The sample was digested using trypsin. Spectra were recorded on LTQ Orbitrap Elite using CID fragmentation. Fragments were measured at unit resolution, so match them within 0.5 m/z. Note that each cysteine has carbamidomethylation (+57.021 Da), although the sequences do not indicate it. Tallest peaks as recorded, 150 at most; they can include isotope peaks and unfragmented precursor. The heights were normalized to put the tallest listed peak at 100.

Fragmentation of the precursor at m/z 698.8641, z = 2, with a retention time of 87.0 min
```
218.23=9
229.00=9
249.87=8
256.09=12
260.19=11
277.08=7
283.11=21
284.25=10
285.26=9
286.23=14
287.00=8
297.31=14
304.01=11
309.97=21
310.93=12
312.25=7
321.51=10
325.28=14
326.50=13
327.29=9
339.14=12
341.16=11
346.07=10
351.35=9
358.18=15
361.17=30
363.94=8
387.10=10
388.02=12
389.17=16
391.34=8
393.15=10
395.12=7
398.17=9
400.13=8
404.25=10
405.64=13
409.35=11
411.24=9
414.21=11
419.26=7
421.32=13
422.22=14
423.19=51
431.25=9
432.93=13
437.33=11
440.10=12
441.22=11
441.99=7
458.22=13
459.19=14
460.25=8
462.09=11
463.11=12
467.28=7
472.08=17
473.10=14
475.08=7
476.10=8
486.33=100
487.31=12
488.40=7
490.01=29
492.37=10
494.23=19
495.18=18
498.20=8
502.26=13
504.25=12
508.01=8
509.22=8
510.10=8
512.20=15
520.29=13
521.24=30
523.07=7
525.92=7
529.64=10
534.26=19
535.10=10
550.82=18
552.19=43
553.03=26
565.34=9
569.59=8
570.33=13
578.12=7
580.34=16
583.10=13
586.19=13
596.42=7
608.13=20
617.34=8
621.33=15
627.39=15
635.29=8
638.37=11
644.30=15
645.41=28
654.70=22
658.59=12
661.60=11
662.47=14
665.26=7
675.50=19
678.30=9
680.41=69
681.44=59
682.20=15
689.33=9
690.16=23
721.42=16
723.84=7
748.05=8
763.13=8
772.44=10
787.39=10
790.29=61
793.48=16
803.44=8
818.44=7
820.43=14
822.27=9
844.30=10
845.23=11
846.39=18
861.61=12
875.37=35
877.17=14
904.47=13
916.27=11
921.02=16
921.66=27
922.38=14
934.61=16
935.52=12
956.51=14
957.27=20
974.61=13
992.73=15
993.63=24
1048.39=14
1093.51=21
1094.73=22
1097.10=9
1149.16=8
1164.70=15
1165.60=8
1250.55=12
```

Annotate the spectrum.
  260.19 y2
  304.01 b3
  387.10 b4-H2O
  423.19 y3
  458.22 b5-H2O
  476.10 b5
  552.19 y4
  586.19 b6-H2O
  665.26 y5
  793.48 y6
  845.23 b8
  1093.51 y9
  1164.70 y10
  1165.60 y10+i
  1250.55 b11

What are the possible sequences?
MTATAQQLEYLK (prob. 0.99)

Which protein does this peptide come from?
Adenine phosphoribosyltransferase (apt, Q8XD48), residues 1 to 12.

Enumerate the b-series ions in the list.
b3, b5, b8 and b11.

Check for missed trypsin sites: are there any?
No site was missed.